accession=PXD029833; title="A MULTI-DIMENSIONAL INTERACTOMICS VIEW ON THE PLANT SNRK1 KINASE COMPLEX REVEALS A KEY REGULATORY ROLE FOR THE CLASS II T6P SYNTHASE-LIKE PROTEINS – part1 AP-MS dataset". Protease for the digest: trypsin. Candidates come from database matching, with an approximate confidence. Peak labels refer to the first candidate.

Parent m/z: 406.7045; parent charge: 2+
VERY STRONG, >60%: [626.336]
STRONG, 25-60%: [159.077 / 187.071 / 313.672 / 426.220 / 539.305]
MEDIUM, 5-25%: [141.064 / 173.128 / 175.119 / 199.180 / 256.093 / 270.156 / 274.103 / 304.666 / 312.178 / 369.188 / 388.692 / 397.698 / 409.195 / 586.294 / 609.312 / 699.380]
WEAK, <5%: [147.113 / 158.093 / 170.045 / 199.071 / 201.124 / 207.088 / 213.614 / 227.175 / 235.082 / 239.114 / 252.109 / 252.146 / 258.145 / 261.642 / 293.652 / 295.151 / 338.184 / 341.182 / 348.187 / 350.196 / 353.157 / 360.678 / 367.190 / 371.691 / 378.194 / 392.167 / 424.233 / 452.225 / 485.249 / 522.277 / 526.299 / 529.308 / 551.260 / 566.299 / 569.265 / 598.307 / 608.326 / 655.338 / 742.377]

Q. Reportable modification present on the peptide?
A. None to report.

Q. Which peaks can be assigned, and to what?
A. {"158.093": "y1-NH3", "159.077": "a2", "173.128": "int(SL-CO)", "175.119": "y1", "187.071": "b2", "201.124": "int(SL)", "252.109": "int(NH)", "256.093": "b3-H2O", "261.642": "y4-NH3++", "270.156": "y4++", "274.103": "b3", "295.151": "y2-NH3", "304.666": "y5-H2O++", "312.178": "y2", "313.672": "y5++", "369.188": "y6-H2O++", "378.194": "y6++", "397.698": "p-H2O++", "409.195": "y3-NH3", "426.220": "y3", "452.225": "int(SLNH)", "522.277": "y4-NH3", "539.305": "y4", "608.326": "y5-H2O", "609.312": "y5-NH3", "626.336": "y5"}

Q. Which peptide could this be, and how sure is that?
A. GESLNHR
Chance of being right: 98%

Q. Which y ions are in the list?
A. y1, y2, y3, y4, y5 and y6.

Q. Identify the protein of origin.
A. Uncharacterized protein F14G9.10 (F14G9.10, Q9C7K4), residues 355 to 361; the same sequence is also encoded elsewhere (other genes: 2).

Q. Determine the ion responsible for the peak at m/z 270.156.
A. For m/z 270.156, the assignment is y4++: the last 4 residues (LNHR), charge 2+.